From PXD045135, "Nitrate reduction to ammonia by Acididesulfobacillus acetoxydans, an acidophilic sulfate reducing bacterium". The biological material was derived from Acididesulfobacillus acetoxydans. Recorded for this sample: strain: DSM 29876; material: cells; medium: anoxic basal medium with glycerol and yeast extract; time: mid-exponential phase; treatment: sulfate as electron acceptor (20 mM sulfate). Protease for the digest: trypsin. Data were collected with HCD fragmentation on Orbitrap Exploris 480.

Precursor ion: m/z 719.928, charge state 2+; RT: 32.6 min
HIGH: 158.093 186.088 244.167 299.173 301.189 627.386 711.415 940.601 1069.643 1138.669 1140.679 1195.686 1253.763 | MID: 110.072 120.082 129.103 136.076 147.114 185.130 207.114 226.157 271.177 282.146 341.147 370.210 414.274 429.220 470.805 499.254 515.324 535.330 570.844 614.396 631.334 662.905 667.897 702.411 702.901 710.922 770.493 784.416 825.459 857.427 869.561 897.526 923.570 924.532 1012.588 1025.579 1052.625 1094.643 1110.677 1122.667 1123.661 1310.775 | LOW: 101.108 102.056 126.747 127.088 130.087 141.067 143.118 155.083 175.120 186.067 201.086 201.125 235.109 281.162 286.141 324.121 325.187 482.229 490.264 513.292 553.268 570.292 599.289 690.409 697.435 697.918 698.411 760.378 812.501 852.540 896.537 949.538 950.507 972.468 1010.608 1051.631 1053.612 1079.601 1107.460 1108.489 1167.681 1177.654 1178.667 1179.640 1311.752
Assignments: 147.114 (y1) | 244.167 (y2) | 301.189 (y3) | 414.274 (y4) | 515.324 (y5) | 614.396 (y6) | 770.493 (y7) | 869.561 (y8) | 940.601 (y9) | 470.805 (y9(2+)) | 1069.643 (y10) | 535.330 (y10(2+)) | 1140.679 (y11) | 570.844 (y11(2+)) | 1253.763 (y12) | 627.386 (y12(2+)) | 662.905 (y13(2+)) | 186.088 (b2) | 299.173 (b3) | 370.210 (b4) | 499.254 (b5) | 570.292 (b6) | 825.459 (b8) | 924.532 (b9) | 1025.579 (b10) | 513.292 (b10(2+)) | 1138.669 (b11) | 1195.686 (b12) | 129.103 (y1-18) | 130.087 (y1-17) | 226.157 (y2-18) | 852.540 (y8-17) | 923.570 (y9-17) | 1051.631 (y10-18) | 1052.625 (y10-17) | 1122.667 (y11-18) | 1123.661 (y11-17) | 281.162 (b3-18) | 282.146 (b3-17) | 482.229 (b5-17) | 553.268 (b6-17) | 1178.667 (b12-17) | 158.093 (a2) | 271.177 (a3) | 896.537 (a9) | 1110.677 (a11) | 710.922 (p-18(2+)) | 711.415 (p-17(2+)) | 127.088 (int(GP-28)) | 155.083 (int(GP)) | 185.130 (int(AL)) | 201.086 (int(AE)) | 201.125 (int(VT)) | 101.108 (immonium K) | 102.056 (immonium E)
Putative peptide: NALAEAVRVTLGPK (0.99)
Monoisotopic mass: 1437.8304 Da | Matched intensity: 81% | Backbone bonds with an ion: 13 of 13 | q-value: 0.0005 | Protein match: Chaperonin GroEL (groEL, A0A8S0XW11) | Position in protein: 20-33 | Taxon: Acididesulfobacillus acetoxydans | Precursor neutral mass: 1437.841 Da | Cleavage: one end was not made by the enzyme | Order not shown by the fragments: none